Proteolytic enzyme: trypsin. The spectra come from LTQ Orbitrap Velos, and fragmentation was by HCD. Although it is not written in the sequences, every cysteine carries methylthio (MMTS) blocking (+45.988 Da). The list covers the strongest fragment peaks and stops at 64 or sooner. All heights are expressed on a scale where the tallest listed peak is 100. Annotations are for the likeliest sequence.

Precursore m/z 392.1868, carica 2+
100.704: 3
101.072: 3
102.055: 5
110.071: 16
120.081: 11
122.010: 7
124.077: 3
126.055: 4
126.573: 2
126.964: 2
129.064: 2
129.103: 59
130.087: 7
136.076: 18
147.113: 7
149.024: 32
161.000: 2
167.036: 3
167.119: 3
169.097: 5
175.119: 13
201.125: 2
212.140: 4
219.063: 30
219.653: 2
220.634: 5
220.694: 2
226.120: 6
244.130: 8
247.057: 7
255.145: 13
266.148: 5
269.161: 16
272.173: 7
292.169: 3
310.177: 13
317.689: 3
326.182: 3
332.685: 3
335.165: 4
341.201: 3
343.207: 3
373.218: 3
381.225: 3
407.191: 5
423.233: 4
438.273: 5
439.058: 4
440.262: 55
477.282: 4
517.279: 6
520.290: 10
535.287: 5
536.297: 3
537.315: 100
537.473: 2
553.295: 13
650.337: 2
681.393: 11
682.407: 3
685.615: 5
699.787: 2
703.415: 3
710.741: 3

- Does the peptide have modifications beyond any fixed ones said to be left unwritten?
  No modification to report.

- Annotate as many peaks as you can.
  175.119 = y1 | 272.173 = y2 | 343.207 = y3 | 440.262 = y4 | 220.634 = y4++ | 537.315 = y5 | 269.161 = y5++ | 317.689 = y6++ | 247.057 = b2 | 255.145 = y2-NH3 | 326.182 = y3-NH3 | 423.233 = y4-NH3 | 520.290 = y5-NH3 | 122.010 = a1 | 219.063 = a2 | 169.097 = internal PA | 266.148 = internal PPA

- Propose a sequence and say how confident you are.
  CPPPAPR, confident

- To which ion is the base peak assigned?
  The ion y5 accounts for m/z 537.315: the last 5 residues (PPAPR), charge 1+.

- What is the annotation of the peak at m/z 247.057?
  m/z 247.057 represents b2, namely the first 2 residues (CP), charge 1+.

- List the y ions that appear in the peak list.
  y1, y2, y3, y4, y5 and y6.